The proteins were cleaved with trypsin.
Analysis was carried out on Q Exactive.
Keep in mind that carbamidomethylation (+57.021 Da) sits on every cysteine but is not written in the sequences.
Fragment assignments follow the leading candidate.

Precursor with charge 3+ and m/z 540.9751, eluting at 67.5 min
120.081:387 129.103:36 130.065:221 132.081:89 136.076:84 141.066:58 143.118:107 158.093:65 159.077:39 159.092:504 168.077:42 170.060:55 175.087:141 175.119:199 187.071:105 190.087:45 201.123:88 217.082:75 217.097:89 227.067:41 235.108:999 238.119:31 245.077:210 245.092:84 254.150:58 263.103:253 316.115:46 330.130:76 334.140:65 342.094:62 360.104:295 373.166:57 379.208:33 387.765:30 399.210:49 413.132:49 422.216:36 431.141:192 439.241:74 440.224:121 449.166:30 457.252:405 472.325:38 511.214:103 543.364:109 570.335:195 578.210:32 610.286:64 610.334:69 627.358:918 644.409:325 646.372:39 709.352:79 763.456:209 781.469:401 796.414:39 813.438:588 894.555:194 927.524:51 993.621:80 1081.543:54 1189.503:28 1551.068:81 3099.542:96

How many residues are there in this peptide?
15 residues long.

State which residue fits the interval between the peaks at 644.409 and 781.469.
A gap of 137.060 fits histidine (H), residue mass 137.059.

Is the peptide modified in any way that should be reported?
Negative.

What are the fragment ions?
158.093 = a2, 168.077 = b2-18, 175.119 = y1, 330.130 = internal DDV, 472.325 = y4, 511.214 = b5-18, 543.364 = y5, 610.286 = b6-18, 644.409 = y6, 709.352 = b7-18, 763.456 = y7-18, 781.469 = y7, 894.555 = y8, 993.621 = y9

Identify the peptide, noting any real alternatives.
QGIDDVVLHTAALLR
Conf.: 99%

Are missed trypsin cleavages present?
No missed cleavages.

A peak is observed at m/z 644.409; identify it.
The signal at m/z 644.409 corresponds to y6, namely the last 6 residues (TAALLR), charge 1+.